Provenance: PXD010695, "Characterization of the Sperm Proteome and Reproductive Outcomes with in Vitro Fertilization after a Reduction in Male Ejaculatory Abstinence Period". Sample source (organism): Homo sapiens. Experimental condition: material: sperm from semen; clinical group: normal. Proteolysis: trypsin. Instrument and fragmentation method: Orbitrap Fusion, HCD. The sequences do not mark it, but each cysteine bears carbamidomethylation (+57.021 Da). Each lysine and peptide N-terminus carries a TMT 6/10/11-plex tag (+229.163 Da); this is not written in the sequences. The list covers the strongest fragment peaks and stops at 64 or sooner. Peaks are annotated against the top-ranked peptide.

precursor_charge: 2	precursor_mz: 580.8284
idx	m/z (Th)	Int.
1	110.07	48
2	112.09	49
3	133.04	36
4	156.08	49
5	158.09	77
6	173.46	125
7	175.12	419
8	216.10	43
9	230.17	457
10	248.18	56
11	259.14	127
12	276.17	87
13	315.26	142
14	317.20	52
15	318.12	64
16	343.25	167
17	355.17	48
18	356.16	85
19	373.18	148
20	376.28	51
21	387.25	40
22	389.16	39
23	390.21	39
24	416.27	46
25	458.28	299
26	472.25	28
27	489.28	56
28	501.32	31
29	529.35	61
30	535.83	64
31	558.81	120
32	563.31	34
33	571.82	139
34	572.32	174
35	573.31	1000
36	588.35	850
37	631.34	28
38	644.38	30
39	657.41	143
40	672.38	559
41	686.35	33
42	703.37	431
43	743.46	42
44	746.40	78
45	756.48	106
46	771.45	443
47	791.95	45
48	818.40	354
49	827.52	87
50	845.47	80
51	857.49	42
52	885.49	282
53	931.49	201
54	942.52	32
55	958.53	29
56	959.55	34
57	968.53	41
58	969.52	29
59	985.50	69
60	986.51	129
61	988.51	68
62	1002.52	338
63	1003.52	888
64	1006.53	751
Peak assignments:
mz,ion
175.12,y1 +R
276.17,y2 +T
390.21,y3 +N
489.28,y4 +V
588.35,y5 +V
703.37,y6 +D
818.40,y7 +D
343.25,b1 +I
458.28,b2 +D
573.31,b3 +D
672.38,b4 +V
771.45,b5 +V
885.49,b6 +N
158.09,y1-17
259.14,y2-17
373.18,y3-17
472.25,y4-17
686.35,y6-17
968.53,b7-18
969.52,b7-17
315.26,a1
644.38,a4
857.49,a6
571.82,parent-18^2
216.10,internal NT
112.09,imm(R-17)
230.17,cleaved tag
572.32,parent-18^2+i
Possible peptides:
- IDDVVNTR (near certain)
Molecular formula: C46[13C]4H86N13[15N]O17 | Error: +1.9 ppm | Share of listed intensity explained: 61% | Bonds covered: 7 of 7 | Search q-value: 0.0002 | Protein: T-complex protein 1 subunit delta (CCT4, P50991) | Position in protein: 532-539 | Residues whose order the peaks leave open: none